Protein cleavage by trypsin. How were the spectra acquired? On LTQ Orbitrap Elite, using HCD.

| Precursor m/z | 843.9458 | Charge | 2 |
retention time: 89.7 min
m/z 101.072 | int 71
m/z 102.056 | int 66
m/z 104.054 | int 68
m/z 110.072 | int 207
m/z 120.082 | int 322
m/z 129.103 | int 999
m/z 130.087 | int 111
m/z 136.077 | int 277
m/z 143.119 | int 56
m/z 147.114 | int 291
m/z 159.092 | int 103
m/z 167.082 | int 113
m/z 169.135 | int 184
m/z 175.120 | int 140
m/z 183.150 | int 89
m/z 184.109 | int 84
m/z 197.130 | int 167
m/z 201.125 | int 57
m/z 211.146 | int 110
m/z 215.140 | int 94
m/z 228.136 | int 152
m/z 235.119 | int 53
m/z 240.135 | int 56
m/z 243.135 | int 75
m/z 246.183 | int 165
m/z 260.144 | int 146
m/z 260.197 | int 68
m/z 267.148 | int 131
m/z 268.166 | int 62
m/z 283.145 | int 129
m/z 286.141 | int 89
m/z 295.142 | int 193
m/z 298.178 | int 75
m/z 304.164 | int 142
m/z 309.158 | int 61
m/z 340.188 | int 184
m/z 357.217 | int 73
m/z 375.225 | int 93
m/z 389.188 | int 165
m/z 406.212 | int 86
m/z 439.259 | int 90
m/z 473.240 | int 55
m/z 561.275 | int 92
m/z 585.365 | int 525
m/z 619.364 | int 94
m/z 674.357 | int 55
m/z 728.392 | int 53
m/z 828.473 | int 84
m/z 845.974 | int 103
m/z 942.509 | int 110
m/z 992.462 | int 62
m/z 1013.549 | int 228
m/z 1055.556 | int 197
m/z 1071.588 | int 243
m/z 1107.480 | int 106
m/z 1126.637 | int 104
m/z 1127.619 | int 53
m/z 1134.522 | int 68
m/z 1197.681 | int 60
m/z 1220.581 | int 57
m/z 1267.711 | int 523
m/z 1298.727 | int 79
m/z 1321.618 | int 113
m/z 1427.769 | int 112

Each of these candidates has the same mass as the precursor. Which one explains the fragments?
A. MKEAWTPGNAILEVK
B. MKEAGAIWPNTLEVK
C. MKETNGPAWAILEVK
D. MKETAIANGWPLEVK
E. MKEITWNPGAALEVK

D. Number of matched b and y ions: 7 for A, 7 for B, 8 for C, 15 for D and 7 for E.

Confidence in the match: 90%
Peak identities:
| m/z | ion |
|---|---|
| 102.06 | immonium E |
| 104.05 | immonium M |
| 129.10 | y1-18 |
| 130.09 | y1-17 |
| 147.11 | y1 |
| 159.09 | immonium W |
| 246.18 | y2 |
| 260.14 | b2 |
| 340.19 | internal-PLE |
| 357.22 | y3-18 |
| 375.23 | y3 |
| 389.19 | b3 |
| 439.26 | internal-PLEV |
| 561.28 | b5 |
| 585.37 | y5 |
| 674.36 | b6 |
| 828.47 | y7 |
| 942.51 | y8 |
| 1013.55 | y9 |
| 1126.64 | y10 |
| 1197.68 | y11 |
| 1298.73 | y12 |
| 1427.77 | y13 |